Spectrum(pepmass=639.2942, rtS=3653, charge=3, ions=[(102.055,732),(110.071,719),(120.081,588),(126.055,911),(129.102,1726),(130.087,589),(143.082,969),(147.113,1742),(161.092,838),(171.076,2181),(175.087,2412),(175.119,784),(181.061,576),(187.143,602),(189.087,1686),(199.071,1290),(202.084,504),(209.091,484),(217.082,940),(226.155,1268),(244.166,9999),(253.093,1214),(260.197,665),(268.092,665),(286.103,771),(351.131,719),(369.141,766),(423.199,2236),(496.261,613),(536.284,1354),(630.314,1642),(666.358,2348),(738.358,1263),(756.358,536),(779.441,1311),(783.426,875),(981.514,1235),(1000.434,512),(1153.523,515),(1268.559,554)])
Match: ESSTDDSNVW[Oxidation]IGLHDPK [90%]
PTMs: oxidation on W10
From protein: Lithostathine-1-beta (REG1B, P48304)
Location: 90-106
What each peak is:
102.06 a1
110.07 Imm-H
129.10 y1-H2O
130.09 y1-NH3
147.11 y1
189.09 a2
199.07 b2-H2O
202.08 internal-SN
217.08 b2
226.16 y2-H2O
244.17 y2
253.09 internal-HD
286.10 b3-H2O
423.20 internal-GLHD
666.36 y6
756.36 y13^2
779.44 y7
981.51 y8

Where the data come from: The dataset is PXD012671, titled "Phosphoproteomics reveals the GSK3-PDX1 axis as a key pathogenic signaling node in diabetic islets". Species in the dataset: Homo sapiens and Mus musculus. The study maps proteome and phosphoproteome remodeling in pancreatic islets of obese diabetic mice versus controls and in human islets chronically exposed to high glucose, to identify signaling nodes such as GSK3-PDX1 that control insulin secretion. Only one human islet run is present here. Proteolytic enzyme: trypsin. Acquisition details: instrument Q Exactive, fragmentation HCD.